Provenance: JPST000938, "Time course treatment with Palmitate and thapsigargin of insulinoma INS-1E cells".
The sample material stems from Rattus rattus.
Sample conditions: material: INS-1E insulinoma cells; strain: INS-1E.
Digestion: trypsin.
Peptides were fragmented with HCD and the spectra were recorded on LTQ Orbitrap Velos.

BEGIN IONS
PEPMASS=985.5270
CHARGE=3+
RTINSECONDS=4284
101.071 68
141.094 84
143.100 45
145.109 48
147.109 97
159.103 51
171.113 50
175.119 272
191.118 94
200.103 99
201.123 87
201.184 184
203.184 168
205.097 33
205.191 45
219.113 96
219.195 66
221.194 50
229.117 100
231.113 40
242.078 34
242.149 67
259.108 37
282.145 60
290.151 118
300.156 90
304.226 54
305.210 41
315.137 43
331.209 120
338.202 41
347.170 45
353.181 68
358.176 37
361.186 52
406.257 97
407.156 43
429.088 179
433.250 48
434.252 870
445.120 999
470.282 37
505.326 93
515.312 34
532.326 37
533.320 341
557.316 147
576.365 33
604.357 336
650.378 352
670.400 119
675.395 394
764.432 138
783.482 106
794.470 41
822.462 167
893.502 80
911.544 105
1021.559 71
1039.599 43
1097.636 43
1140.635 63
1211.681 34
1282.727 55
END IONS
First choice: [+304.2054]-EVAAFAQFGSDLDAATQQLLSRGVR
Conf.: 90%
PTMs: an iTRAQ 8-plex tag on the N-terminus
Molecular formula: C122[13C]7H208N37[15N]O41
Share of listed intensity explained: 67%
Assignments: 101.071 is immonium Q; 171.113 is VA internal; 175.119 is y1; 191.118 is AF-CO internal; 200.103 is AQ internal; 201.123 is LS internal; 205.097 is FG internal; 219.113 is AF internal; 229.117 is DL internal; 242.149 is QL internal; 290.151 is AAF internal; 300.156 is LDA internal; 305.210 is tag ion; 331.209 is y3; 347.170 is FAQ internal; 358.176 is TQQ internal; 361.186 is AAFA internal; 406.257 is a1; 407.156 is FGSD internal; 434.252 is b1; 470.282 is y4-NH3; 505.326 is a2; 515.312 is b2-H2O; 533.320 is b2; 557.316 is y5-NH3; 576.365 is a3; 604.357 is b3; 650.378 is y12++; 670.400 is y6-NH3; 675.395 is b4; 764.432 is y14++; 783.482 is y7-NH3; 794.470 is a5; 822.462 is b5; 893.502 is b6; 911.544 is y8-NH3; 1021.559 is b7; 1039.599 is y9-NH3; 1211.681 is y11-NH3; 1282.727 is y12-NH3